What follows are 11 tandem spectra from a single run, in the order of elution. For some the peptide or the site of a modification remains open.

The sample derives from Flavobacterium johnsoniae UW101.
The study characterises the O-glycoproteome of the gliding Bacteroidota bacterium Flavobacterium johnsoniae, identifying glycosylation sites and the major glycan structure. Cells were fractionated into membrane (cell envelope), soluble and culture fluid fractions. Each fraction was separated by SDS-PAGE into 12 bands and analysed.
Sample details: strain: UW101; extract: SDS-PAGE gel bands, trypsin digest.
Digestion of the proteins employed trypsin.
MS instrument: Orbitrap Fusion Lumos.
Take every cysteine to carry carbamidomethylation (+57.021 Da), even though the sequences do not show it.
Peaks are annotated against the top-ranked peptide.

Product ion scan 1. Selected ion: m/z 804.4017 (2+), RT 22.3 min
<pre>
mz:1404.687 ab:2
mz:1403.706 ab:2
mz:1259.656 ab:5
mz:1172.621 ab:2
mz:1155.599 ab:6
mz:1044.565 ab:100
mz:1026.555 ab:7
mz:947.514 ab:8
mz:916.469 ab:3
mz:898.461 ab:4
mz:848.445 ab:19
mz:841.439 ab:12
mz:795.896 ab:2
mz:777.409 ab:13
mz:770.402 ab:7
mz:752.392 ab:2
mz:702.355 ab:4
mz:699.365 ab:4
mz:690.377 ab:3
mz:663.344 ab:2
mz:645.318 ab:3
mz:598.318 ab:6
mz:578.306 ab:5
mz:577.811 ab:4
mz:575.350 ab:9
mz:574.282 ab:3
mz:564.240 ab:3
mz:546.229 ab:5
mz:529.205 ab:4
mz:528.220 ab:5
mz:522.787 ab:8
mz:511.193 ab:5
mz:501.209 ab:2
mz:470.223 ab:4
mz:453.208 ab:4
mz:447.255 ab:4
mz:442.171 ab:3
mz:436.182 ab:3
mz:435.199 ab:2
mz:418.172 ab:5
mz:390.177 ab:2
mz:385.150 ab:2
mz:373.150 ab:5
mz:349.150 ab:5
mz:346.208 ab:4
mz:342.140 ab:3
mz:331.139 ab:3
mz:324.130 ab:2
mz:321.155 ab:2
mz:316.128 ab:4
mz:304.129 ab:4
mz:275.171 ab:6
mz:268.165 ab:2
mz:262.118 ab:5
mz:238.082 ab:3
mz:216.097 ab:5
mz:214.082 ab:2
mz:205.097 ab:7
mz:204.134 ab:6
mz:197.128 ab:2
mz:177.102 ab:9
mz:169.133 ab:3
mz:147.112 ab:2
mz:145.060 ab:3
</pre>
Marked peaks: 147.112 -> y1; 204.134 -> y2; 275.171 -> y3; 346.208 -> y4; 447.255 -> y5; 575.350 -> y6; 690.377 -> y7; 777.409 -> y8; 848.445 -> y9; 947.514 -> y10; 1044.565 -> y11; 522.787 -> y11++; 1172.621 -> y12; 1259.656 -> y13; 1403.706 -> y15; 702.355 -> y15++; 205.097 -> b2; 262.118 -> b3; 349.150 -> b4; 436.182 -> b5; 564.240 -> b6; 1026.555 -> y11-H2O; 1155.599 -> y12-NH3; 577.811 -> y12-H2O++; 578.306 -> y12-NH3++; 331.139 -> b4-H2O; 418.172 -> b5-H2O; 546.229 -> b6-H2O; 177.102 -> a2; 321.155 -> a4; 795.896 -> prec-NH3++; 145.060 -> int(GS); 169.133 -> int(PV-CO); 197.128 -> int(PV); 216.097 -> int(SQ); 268.165 -> int(PVA); 470.223 -> int(PVASN(deam)); 598.318 -> int(PVASN(deam)K)
Match: GFGSSQPVASN(deam)KTAAGK
Posterior probability: 0.99
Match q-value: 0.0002; From protein: OmpA/MotB domain protein (Fjoh_0697, A5FM39)

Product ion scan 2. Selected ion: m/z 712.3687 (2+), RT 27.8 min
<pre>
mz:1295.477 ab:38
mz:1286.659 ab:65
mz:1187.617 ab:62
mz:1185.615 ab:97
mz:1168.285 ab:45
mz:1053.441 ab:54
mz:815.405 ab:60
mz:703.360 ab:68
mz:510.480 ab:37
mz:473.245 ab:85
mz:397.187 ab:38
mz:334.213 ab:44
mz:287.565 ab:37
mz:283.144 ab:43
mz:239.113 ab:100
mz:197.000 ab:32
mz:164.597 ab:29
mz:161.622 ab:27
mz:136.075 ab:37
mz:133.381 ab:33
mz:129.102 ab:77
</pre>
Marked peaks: 473.245 -> y5; 815.405 -> y8; 1185.615 -> y12; 1286.659 -> y13; 239.113 -> b2; 397.187 -> b4; 703.360 -> prec-H2O++
Match: HTSALVNIN(deam)GSPGR
Posterior probability: 0.70

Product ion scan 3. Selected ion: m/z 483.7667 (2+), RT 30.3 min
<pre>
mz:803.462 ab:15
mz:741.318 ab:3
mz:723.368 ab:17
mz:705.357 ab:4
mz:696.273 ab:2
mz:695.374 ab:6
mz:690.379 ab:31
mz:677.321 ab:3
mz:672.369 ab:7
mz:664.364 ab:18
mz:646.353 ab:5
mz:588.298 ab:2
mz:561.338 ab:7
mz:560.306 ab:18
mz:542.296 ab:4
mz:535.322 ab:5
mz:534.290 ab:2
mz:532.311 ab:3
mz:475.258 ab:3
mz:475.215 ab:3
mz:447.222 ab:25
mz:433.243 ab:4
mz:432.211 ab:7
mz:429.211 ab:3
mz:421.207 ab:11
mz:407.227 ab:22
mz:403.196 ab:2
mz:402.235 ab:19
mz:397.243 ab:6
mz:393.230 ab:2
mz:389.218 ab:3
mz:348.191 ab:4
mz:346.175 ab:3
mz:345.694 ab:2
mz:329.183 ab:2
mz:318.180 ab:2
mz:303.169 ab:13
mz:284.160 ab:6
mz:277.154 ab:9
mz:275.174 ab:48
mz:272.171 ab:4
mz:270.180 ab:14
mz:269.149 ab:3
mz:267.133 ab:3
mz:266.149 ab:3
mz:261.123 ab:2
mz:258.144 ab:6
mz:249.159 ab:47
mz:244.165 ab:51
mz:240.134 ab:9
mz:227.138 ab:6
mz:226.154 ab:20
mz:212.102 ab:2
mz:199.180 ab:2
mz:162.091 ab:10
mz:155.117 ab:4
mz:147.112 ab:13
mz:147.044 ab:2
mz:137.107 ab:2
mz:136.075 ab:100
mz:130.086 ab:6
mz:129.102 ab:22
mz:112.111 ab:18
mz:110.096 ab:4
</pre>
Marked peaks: none made
Match: unknown

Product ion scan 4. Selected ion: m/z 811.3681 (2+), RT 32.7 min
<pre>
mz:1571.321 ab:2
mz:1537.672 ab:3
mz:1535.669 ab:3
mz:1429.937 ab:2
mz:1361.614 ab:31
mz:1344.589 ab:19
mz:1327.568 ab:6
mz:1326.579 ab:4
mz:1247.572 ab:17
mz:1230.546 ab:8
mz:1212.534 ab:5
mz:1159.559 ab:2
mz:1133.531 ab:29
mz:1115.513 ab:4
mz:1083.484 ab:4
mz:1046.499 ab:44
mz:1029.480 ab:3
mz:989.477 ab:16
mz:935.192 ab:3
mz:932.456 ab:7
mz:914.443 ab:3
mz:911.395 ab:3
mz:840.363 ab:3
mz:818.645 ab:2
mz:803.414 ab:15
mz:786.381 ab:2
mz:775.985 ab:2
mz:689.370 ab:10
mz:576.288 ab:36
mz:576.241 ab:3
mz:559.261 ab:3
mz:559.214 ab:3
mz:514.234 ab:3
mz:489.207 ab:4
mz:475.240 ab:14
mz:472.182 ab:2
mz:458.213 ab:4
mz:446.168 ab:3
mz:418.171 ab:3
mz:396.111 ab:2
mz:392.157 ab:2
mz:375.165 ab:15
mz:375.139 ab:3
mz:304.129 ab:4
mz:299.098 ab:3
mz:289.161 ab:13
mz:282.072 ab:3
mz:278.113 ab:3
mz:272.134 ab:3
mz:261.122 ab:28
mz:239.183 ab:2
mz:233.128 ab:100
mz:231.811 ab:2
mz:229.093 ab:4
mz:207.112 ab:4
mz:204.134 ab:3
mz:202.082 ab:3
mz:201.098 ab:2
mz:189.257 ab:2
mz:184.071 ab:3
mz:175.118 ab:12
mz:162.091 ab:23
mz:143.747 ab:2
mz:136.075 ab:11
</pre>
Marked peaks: 175.118 -> y1; 289.161 -> y2; 475.240 -> y3; 576.288 -> y4; 689.370 -> y5; 803.414 -> y6; 932.456 -> y7; 989.477 -> y8; 1046.499 -> y9; 1133.531 -> y10; 1247.572 -> y11; 1361.614 -> y12; 261.122 -> b2; 375.165 -> b3; 489.207 -> b4; 576.241 -> b5; 272.134 -> y2-NH3; 458.213 -> y3-NH3; 559.261 -> y4-NH3; 786.381 -> y6-NH3; 914.443 -> y7-H2O; 1029.480 -> y9-NH3; 1115.513 -> y10-H2O; 1230.546 -> y11-NH3; 1344.589 -> y12-NH3; 472.182 -> b4-NH3; 559.214 -> b5-NH3; 233.128 -> a2; 184.071 -> int(NS-H2O); 201.098 -> int(NN-CO); 202.082 -> int(NS); 229.093 -> int(NN); 278.113 -> int(YN); 392.157 -> int(YNN); 136.075 -> immonium Y
Match: (+26)-AYNNSGGENITWNR
Posterior probability: 0.75

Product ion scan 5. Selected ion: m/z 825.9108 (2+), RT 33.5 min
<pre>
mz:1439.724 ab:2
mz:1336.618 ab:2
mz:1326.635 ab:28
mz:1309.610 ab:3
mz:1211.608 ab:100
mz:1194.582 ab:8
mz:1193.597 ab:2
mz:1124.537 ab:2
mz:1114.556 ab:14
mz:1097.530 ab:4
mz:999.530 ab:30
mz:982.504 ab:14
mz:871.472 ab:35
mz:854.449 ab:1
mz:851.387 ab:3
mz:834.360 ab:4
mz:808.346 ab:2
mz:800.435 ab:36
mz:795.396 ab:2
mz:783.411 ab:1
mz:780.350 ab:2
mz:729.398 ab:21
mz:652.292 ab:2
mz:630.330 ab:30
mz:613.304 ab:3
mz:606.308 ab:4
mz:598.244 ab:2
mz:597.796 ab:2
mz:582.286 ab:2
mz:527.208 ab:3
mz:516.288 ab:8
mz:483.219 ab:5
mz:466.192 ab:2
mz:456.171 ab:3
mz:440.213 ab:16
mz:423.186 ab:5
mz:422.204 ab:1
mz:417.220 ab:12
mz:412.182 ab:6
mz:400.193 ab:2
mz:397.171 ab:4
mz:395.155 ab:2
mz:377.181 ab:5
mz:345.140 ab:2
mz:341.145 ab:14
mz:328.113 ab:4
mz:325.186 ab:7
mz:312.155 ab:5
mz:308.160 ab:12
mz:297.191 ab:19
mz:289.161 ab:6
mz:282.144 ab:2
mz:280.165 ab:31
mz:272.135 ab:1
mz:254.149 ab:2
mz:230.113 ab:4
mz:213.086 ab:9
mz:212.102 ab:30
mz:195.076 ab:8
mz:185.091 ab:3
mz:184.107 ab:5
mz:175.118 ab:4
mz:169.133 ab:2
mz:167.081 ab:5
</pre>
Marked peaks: 175.118 -> y1; 289.161 -> y2; 417.220 -> y3; 516.288 -> y4; 630.330 -> y5; 729.398 -> y6; 800.435 -> y7; 871.472 -> y8; 999.530 -> y9; 1114.556 -> y10; 1211.608 -> y11; 606.308 -> y11++; 1326.635 -> y12; 1439.724 -> y13; 212.102 -> b2; 325.186 -> b3; 440.213 -> b4; 652.292 -> b6; 780.350 -> b7; 851.387 -> b8; 272.135 -> y2-NH3; 400.193 -> y3-NH3; 613.304 -> y5-NH3; 783.411 -> y7-NH3; 854.449 -> y8-NH3; 982.504 -> y9-NH3; 1097.530 -> y10-NH3; 1193.597 -> y11-H2O; 1194.582 -> y11-NH3; 597.796 -> y11-NH3++; 1309.610 -> y12-NH3; 195.076 -> b2-NH3; 308.160 -> b3-NH3; 422.204 -> b4-H2O; 423.186 -> b4-NH3; 834.360 -> b8-NH3; 184.107 -> a2; 297.191 -> a3; 185.091 -> int(DP-CO); 213.086 -> int(DP); 328.113 -> int(DPD); 341.145 -> int(PDQ); 412.182 -> int(PDQA); 456.171 -> int(DPDQ); 483.219 -> int(PDQAA); 582.286 -> int(PDQAAV)
Match: (+26)-QGIDPDQAAVNVQNR
Posterior probability: 0.75

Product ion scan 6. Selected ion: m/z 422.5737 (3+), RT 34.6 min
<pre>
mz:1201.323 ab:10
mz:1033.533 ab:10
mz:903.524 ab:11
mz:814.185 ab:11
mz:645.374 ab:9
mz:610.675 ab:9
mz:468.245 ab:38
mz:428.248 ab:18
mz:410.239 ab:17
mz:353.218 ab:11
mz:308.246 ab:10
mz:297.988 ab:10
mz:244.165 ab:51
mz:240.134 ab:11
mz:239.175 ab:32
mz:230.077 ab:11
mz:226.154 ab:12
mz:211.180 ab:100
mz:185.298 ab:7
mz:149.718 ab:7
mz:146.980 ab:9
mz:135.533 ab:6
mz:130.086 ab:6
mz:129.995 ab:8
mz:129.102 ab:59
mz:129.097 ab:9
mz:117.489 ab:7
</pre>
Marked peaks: 244.165 -> y2; 428.248 -> y4; 239.175 -> b2; 353.218 -> b3; 468.245 -> b4; 129.102 -> y1-H2O; 130.086 -> y1-NH3; 226.154 -> y2-H2O; 410.239 -> y4-H2O; 211.180 -> a2; 230.077 -> int(ND)
Match: (+26)-IVNDLEKPSPK
Posterior probability: 0.90
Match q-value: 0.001; From protein: alcohol dehydrogenase (Fjoh_4167, A5FC99)

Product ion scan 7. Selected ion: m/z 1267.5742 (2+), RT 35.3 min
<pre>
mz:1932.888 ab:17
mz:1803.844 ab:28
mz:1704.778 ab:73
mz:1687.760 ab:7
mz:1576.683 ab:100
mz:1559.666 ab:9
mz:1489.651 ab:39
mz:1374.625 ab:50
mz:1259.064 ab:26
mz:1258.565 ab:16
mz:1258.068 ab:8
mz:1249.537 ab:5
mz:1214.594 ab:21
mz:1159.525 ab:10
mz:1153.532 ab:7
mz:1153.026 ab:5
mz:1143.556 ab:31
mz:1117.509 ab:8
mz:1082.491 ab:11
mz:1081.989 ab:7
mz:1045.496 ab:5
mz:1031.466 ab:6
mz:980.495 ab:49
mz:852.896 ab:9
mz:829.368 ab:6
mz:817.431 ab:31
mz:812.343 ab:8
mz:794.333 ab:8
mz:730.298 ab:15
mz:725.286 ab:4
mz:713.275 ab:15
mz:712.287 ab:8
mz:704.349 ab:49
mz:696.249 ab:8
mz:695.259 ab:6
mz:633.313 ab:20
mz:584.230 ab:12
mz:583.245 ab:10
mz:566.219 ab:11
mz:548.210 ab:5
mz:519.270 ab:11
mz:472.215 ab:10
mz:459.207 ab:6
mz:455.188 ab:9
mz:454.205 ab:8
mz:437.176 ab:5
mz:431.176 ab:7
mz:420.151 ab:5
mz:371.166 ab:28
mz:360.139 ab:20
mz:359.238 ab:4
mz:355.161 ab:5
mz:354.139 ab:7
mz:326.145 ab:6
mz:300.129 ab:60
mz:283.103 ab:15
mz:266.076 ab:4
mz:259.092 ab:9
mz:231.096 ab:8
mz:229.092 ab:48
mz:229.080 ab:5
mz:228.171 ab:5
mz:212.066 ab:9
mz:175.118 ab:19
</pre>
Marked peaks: 175.118 -> y1; 359.238 -> y3; 519.270 -> y4; 633.313 -> y5; 704.349 -> y6; 817.431 -> y7; 980.495 -> y8; 1143.556 -> y9; 1214.594 -> y10; 1374.625 -> y11; 1489.651 -> y12; 1576.683 -> y13; 1704.778 -> y14; 852.896 -> y14++; 1803.844 -> y15; 1932.888 -> y16; 1031.466 -> y17++; 1081.989 -> y18++; 1117.509 -> y19++; 1153.026 -> y20++; 229.092 -> b2; 300.129 -> b3; 371.166 -> b4; 472.215 -> b5; 730.298 -> b7; 829.368 -> b8; 1159.525 -> b11; 1559.666 -> y13-NH3; 1687.760 -> y14-NH3; 212.066 -> b2-NH3; 283.103 -> b3-NH3; 354.139 -> b4-NH3; 454.205 -> b5-H2O; 455.188 -> b5-NH3; 583.245 -> b6-H2O; 584.230 -> b6-NH3; 712.287 -> b7-H2O; 713.275 -> b7-NH3; 812.343 -> b8-NH3; 1258.068 -> prec-H2O++; 1258.565 -> prec-NH3++; 228.171 -> int(VK); 231.096 -> int(TE); 259.092 -> int(EE); 360.139 -> int(TEE); 431.176 -> int(ATEE); 459.207 -> int(TEEV); 1082.491 -> y18++ iso1; 1153.532 -> y20++ iso1; 1259.064 -> prec-NH3++ iso1
Match: NNAATEEVKSDCAYYIANCAIR selected as M+1
Posterior probability: 0.99
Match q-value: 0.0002; From protein: Tetratricopeptide TPR_2 repeat protein (Fjoh_2246, A5FHQ3)

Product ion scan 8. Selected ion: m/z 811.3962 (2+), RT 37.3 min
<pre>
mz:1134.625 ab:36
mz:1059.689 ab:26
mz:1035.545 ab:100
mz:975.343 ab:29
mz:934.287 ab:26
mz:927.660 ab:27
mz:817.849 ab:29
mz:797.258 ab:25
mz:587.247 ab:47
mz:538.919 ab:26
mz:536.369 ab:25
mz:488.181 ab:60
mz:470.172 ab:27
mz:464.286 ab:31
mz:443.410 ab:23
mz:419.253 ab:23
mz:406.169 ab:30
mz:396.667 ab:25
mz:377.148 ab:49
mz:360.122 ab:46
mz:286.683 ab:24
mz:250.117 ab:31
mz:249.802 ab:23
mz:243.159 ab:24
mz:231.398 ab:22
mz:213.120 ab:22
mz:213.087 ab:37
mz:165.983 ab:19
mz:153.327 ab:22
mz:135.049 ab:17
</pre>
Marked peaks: 464.286 -> y4; 1035.545 -> y10; 213.087 -> b2; 360.122 -> b3; 488.181 -> b4; 587.247 -> b5; 470.172 -> b4-H2O
Match: (+26)-EGM(ox)QVVQGTDAGFIK
Posterior probability: 0.40

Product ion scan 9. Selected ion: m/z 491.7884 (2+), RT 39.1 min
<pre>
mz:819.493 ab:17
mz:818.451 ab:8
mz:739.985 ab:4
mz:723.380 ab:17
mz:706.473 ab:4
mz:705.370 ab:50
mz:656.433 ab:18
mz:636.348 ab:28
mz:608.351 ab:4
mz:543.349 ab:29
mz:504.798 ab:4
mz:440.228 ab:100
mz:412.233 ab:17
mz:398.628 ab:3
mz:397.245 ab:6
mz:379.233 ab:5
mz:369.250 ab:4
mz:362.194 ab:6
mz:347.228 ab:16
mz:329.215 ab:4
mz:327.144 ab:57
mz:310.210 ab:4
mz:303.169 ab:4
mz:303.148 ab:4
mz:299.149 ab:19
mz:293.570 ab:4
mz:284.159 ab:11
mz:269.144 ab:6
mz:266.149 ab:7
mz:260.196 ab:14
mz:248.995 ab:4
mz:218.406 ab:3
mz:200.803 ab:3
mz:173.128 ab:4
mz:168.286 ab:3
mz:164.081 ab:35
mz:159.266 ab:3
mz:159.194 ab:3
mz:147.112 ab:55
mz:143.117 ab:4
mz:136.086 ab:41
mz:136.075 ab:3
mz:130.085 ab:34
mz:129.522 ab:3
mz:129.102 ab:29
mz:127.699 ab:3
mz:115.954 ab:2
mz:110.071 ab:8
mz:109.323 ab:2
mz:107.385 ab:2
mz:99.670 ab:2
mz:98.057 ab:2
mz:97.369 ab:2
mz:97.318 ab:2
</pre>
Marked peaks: 147.112 -> y1; 260.196 -> y2; 347.228 -> y3; 543.349 -> y5; 656.433 -> y6; 819.493 -> y7; 164.081 -> b1; 327.144 -> b2; 440.228 -> b3; 269.144 -> b4++; 636.348 -> b5; 723.380 -> b6; 362.194 -> b6++; 129.102 -> y1-H2O; 130.085 -> y1-NH3; 329.215 -> y3-H2O; 705.370 -> b6-H2O; 818.451 -> b7-H2O; 136.086 -> a1; 299.149 -> a2; 412.233 -> a3; 608.351 -> a5; 266.149 -> int(PVS-H2O); 284.159 -> int(PVS); 310.210 -> int(LPV); 397.245 -> int(LPVS); 110.071 -> immonium H; 136.075 -> immonium Y
Match: (+26)-HYLPVSIK
Posterior probability: 0.90
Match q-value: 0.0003; From protein: Dipeptidyl-peptidase (Fjoh_0416, A5FMW8)

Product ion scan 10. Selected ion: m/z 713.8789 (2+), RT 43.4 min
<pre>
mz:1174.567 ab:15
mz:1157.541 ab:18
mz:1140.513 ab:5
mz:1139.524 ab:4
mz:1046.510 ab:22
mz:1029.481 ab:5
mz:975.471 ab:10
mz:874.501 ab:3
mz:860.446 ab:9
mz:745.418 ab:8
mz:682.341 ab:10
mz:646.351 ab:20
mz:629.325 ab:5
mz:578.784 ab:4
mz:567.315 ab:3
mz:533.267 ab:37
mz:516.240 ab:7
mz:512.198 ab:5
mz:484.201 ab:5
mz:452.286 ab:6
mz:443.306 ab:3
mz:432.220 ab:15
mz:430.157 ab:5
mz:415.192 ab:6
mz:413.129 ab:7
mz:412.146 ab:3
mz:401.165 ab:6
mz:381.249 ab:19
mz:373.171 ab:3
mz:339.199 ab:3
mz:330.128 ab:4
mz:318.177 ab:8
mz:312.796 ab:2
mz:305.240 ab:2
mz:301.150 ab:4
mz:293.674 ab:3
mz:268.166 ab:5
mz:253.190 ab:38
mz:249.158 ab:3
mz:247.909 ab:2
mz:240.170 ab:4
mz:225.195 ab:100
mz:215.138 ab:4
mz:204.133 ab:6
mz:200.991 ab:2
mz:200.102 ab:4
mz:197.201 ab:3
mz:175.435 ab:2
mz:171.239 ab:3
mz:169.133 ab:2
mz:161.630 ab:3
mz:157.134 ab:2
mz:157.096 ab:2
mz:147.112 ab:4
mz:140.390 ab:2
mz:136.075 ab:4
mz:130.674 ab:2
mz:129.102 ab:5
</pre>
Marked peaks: 147.112 -> y1; 204.133 -> y2; 318.177 -> y3; 432.220 -> y4; 533.267 -> y5; 646.351 -> y6; 745.418 -> y7; 860.446 -> y8; 975.471 -> y9; 1046.510 -> y10; 1174.567 -> y11; 253.190 -> b2; 381.249 -> b3; 452.286 -> b4; 567.315 -> b5; 682.341 -> b6; 129.102 -> y1-H2O; 301.150 -> y3-NH3; 415.192 -> y4-NH3; 516.240 -> y5-NH3; 629.325 -> y6-NH3; 1029.481 -> y10-NH3; 1157.541 -> y11-NH3; 578.784 -> y11-H2O++; 225.195 -> a2; 200.102 -> int(QA); 215.138 -> int(IT); 330.128 -> int(DDV); 401.165 -> int(ADDV); 430.157 -> int(QADD)
Match: (+26)-LLQADDVITNNGK
Posterior probability: 0.85
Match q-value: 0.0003; From protein: SusC-like TonB-dependent receptor (Fjoh_4814, A5FAF5)

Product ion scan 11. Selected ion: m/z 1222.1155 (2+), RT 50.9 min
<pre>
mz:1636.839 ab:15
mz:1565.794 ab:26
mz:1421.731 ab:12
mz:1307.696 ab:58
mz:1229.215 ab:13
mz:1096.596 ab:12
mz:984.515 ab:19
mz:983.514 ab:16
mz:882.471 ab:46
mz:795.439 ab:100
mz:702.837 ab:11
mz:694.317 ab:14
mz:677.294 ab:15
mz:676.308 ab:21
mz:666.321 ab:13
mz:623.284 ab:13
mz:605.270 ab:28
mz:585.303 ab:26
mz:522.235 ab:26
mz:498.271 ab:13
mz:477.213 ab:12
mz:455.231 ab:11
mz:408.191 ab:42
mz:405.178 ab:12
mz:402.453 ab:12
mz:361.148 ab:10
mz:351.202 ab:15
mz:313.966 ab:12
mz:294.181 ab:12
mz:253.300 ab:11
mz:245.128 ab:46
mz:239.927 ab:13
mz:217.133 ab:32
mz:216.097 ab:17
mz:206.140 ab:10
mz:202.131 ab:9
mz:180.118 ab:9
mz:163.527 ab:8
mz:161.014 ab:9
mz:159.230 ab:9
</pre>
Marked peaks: 294.181 -> y2; 351.202 -> y3; 498.271 -> y4; 585.303 -> y5; 795.439 -> y7; 882.471 -> y8; 983.514 -> y9; 1096.596 -> y10; 1307.696 -> y12; 1421.731 -> y13; 1565.794 -> y15; 1636.839 -> y16; 245.128 -> b2; 408.191 -> b3; 522.235 -> b4; 623.284 -> b5; 694.317 -> b6; 605.270 -> b5-H2O; 676.308 -> b6-H2O; 677.294 -> b6-NH3; 217.133 -> a2; 666.321 -> a6; 216.097 -> int(NT); 984.515 -> y9 iso1
Match: PFYNTALAGSNPNLTSPLSFGFK
Posterior probability: 0.99
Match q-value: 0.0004; From protein: Uncharacterized protein (Fjoh_3442, A5FEB7)